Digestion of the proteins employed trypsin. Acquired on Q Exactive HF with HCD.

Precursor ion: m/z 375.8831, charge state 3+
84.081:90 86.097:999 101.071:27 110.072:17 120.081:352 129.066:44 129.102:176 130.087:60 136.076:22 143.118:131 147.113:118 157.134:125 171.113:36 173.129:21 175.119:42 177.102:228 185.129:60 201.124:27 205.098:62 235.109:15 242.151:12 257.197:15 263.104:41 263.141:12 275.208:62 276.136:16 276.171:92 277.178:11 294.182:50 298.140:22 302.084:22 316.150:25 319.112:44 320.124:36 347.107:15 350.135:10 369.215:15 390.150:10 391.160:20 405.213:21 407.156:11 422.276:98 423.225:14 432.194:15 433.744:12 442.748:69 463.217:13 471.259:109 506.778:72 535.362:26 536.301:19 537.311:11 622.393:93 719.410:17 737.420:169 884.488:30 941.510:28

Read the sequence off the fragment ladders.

Precursor m/z 375.8831 at 3+ works out to 1124.627 Da neutral mass.

From the C-terminus, the y series, with water plus one proton (19.018) as its origin:
y1 147.113: +128.095 = K
y2 275.208: +128.095 = K
y3 422.276: +147.068 = F
y4 535.362: +113.086 = L/I
y5 622.393: +87.031 = S
y6 737.420: +115.027 = D
y7 884.488: +147.068 = F
y8 941.510: +57.022 = G
Gap between the last y ion and the whole peptide (MH+): 184.12 = a gap (could be A + L/I, in either order)

b series, read from the N-terminus, starting from a proton (1.007):
b2 185.129: +184.122 = a gap (could be A + L/I, in either order)
b3 242.151: +57.022 = G

That gives [184.122]GFDSLFKK; these steps do not settle the rest. I and L are not distinguished.

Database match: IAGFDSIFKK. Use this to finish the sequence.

IA accounts for the 184.122 gap (calc. 184.121).
The peptide's calculated mass is 1124.623 Da.

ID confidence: high
Fragment annotation: imm. K-NH3 (84.081), imm. L/I (86.097), int. AG-CO (101.071), imm. F (120.081), int. AG (129.066), y1-H2O (129.102), y1-NH3 (130.087), y1 (147.113), a2 (157.134), int. SI-CO (173.129), int. GF-CO (177.102), b2 (185.129), int. SI (201.124), int. GF (205.098), int. FD-CO (235.109), b3 (242.151), y2-H2O (257.197), int. FD (263.104), y2 (275.208), int. AGF (276.136), int. FK (276.171), int. DSI-H2O (298.140), int. DSI (316.150), int. GFD (320.124), int. FDS (350.135), y6²⁺ (369.215), int. AGFD (391.160), int. GFDS (407.156), y3 (422.276), y7-H2O²⁺ (433.744), y7²⁺ (442.748), int. FDSI (463.217), y8²⁺ (471.259), y9²⁺ (506.778), y4 (535.362), y5 (622.393), y6-H2O (719.410), y6 (737.420), y7 (884.488), y8 (941.510)